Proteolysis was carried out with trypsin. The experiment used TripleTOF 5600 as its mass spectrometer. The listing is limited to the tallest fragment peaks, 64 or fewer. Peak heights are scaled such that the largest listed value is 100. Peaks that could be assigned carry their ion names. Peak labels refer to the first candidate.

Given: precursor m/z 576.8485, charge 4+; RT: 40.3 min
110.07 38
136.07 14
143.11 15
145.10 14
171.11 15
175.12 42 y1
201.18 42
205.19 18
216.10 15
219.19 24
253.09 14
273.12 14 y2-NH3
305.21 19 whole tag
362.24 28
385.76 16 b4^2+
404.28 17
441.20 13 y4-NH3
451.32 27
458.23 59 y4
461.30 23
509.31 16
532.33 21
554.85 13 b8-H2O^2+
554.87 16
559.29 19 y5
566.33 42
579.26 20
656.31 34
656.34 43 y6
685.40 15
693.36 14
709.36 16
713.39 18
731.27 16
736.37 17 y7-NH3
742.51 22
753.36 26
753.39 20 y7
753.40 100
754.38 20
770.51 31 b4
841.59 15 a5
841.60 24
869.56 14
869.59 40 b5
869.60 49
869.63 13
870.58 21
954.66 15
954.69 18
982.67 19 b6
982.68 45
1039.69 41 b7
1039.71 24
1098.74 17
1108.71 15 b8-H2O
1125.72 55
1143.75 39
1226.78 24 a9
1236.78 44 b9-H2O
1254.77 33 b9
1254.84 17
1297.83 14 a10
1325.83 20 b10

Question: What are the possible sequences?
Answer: [+304.2054]-RPLVVLGSQALLPPTPADR 99%

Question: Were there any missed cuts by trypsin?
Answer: The peptide contains none.